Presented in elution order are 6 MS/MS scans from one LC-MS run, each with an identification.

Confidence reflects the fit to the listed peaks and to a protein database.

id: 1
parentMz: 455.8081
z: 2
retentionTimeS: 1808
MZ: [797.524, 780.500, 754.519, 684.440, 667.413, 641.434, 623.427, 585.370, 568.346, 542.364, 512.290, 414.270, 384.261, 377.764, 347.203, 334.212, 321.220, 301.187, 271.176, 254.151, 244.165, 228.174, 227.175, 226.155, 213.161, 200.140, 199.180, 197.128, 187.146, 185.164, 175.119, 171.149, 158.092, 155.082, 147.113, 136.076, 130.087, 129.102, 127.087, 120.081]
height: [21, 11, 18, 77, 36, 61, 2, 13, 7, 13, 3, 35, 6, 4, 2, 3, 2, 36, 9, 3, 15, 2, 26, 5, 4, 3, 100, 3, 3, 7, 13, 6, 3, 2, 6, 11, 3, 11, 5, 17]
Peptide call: IIVK[+43.0058]IGPK, probability 0.90
Monoisotopic mass: 909.6011 Da
Labelled peaks:
* 147.113 = y1
* 244.165 = y2
* 301.187 = y3
* 414.270 = y4
* 585.370 = y5
* 684.440 = y6
* 797.524 = y7
* 227.175 = b2
* 129.102 = y1-H2O
* 130.087 = y1-NH3
* 226.155 = y2-H2O
* 568.346 = y5-NH3
* 667.413 = y6-NH3
* 334.212 = y6-NH3++
* 780.500 = y7-NH3
* 199.180 = a2
* 127.087 = int(GP-CO)
* 155.082 = int(GP)
* 185.164 = int(IV-CO)
* 213.161 = int(IV)
* 271.176 = int(VK[+43.0058])
* 384.261 = int(IVK[+43.0058])

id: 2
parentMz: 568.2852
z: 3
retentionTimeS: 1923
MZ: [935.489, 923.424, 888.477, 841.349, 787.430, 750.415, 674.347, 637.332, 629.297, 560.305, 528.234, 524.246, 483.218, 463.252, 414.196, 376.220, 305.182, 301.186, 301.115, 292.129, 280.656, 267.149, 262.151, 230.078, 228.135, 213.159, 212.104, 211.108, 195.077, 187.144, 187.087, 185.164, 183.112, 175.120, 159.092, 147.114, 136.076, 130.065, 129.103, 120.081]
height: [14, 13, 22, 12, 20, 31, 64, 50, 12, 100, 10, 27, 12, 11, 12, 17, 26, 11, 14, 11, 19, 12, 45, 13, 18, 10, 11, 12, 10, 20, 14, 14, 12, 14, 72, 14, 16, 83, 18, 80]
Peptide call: LNN[+0.9840]GQTWTINPSAGTK, probability 0.85
Monoisotopic mass: 1701.8322 Da
Labelled peaks:
* 147.114 = y1
* 305.182 = y3
* 376.220 = y4
* 463.252 = y5
* 560.305 = y6
* 280.656 = y6++
* 674.347 = y7
* 787.430 = y8
* 888.477 = y9
* 228.135 = b2
* 629.297 = b6
* 129.103 = y1-H2O
* 211.108 = b2-NH3
* 212.104 = int(NP)
* 230.078 = int(NN[+0.9840])
* 301.115 = int(N[+0.9840]GQ)
* 414.196 = int(PSAGT)
* 159.092 = Imm-W

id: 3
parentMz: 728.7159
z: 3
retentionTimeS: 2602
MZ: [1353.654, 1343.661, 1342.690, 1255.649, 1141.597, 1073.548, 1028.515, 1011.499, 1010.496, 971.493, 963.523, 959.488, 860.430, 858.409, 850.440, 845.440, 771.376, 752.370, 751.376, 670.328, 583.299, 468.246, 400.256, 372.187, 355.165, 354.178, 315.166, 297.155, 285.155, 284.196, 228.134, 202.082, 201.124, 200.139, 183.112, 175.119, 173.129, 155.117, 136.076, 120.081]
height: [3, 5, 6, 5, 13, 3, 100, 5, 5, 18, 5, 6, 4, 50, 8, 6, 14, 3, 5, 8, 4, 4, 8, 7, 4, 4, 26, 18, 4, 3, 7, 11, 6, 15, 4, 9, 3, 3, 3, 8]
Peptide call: GLLHSDQVLFNNGSQDALVR with an M+1 precursor, probability 0.90
Monoisotopic mass: 2182.1131 Da; From protein: Peroxidase (OLEA9_A000398, A0A8S0QYF1)
Labelled peaks:
* 175.119 = y1
* 845.440 = y8
* 959.488 = y9
* 284.196 = b3
* 751.376 = b7
* 850.440 = b8
* 963.523 = b9
* 120.081 = Imm-F

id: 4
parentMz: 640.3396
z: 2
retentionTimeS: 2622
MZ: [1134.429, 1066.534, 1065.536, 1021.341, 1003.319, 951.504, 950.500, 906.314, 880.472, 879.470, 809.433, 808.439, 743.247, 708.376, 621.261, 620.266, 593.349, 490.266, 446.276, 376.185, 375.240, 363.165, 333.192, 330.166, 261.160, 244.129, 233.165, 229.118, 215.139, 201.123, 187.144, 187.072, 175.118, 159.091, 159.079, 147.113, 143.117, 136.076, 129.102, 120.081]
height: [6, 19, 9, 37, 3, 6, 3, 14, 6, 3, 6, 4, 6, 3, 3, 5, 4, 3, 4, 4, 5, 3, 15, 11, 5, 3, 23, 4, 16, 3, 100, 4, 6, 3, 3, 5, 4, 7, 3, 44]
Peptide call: TLDAATNFIWK, probability 0.99
Monoisotopic mass: 1278.6608 Da
Labelled peaks:
* 147.113 = y1
* 333.192 = y2
* 446.276 = y3
* 593.349 = y4
* 808.439 = y6
* 879.470 = y7
* 950.500 = y8
* 1065.536 = y9
* 215.139 = b2
* 330.166 = b3
* 129.102 = y1-H2O
* 187.144 = a2
* 187.072 = int(DA)
* 201.123 = int(LD-CO)
* 229.118 = int(LD)
* 233.165 = int(FI-CO)
* 244.129 = int(AAT)
* 261.160 = int(FI)
* 363.165 = int(TNF)
* 120.081 = Imm-F
* 159.091 = Imm-W

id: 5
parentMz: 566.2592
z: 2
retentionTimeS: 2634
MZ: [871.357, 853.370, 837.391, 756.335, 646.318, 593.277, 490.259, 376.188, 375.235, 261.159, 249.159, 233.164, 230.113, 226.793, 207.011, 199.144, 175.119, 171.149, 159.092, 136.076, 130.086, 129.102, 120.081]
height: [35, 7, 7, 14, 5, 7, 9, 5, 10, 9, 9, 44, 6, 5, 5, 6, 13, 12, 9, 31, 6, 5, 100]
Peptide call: FLDYCDSLR, probability 0.99
Monoisotopic mass: 1130.5066 Da
Labelled peaks:
* 175.119 = y1
* 375.235 = y3
* 490.259 = y4
* 593.277 = y5
* 756.335 = y6
* 871.357 = y7
* 261.159 = b2
* 376.188 = b3
* 233.164 = a2
* 120.081 = Imm-F
* 136.076 = Imm-Y

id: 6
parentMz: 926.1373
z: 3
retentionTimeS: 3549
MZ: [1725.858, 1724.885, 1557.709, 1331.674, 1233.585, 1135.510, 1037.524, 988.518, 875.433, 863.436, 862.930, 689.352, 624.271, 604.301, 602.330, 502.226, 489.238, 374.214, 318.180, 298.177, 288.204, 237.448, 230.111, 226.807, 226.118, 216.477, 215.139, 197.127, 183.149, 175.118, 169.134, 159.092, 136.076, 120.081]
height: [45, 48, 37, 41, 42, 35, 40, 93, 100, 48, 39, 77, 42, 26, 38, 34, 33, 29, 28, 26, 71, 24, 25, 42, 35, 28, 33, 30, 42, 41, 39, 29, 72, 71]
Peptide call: TNSQAPVSGPLPAGPADDILWSIDQAR, probability 0.90
Monoisotopic mass: 2775.3828 Da; From protein: L-ascorbate oxidase homolog (OLEA9_A048283, A0A8S0UG91)
Labelled peaks:
* 175.118 = y1
* 374.214 = y3
* 489.238 = y4
* 602.330 = y5
* 689.352 = y6
* 875.433 = y7
* 988.518 = y8
* 1331.674 = y11
* 1724.885 = y16
* 862.930 = y16++
* 502.226 = b5
* 169.134 = int(PV-CO)
* 197.127 = int(PV)
* 226.118 = int(PAG)
* 159.092 = Imm-W
* 863.436 = y16++ iso1

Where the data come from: Taxonomy: Olea europaea subsp. europaea. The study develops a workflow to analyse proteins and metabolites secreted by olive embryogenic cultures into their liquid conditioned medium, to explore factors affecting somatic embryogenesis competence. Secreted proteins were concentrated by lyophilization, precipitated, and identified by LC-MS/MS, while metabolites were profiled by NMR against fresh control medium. Recorded for this sample: strain: cultivar Galega vulgar, embryogenic line; material: conditioned culture medium (secretome). Cleavage enzyme: trypsin. Recorded on Orbitrap Exploris 240.